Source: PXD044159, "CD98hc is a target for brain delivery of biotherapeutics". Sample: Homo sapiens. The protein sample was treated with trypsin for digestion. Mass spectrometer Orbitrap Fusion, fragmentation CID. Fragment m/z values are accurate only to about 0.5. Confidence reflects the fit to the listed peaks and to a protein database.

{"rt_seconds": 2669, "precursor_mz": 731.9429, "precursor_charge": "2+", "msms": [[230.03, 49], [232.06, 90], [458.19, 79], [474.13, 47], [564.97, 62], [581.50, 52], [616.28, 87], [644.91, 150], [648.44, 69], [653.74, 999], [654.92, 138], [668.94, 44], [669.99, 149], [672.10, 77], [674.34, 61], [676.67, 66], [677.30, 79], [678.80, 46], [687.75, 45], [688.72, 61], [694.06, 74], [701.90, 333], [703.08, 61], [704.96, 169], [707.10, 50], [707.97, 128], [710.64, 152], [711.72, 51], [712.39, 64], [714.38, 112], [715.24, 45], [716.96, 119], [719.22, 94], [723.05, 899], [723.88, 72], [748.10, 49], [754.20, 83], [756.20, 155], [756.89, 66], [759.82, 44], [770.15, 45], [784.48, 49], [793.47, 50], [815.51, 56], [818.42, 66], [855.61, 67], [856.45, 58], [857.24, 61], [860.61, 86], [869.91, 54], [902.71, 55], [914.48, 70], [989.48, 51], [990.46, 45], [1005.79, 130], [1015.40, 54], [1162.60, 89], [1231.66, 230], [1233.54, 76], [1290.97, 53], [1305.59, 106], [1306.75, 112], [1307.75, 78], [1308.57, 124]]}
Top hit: (+229.16)-AFTVK(+229.16)PEGR, 99%
Formula: C61[13C]8H113N15[15N]2O17; Monoisotopic mass: 1461.8709 Da; Explained intensity: 27%; Cleavages seen: 6 of 8; Taxon: Homo sapiens; Measured neutral mass: 1461.871 Da; Order not fixed by the main ion series: F2-T3, P6-E7
Assignments:
y2 232.06
y4 458.19
b7++ 616.28
b8++ 644.91
b4 648.44
parent-H2O++ 723.05
y5 815.51
y6 914.48
b5 1005.79
y8 1162.60
b7 1231.66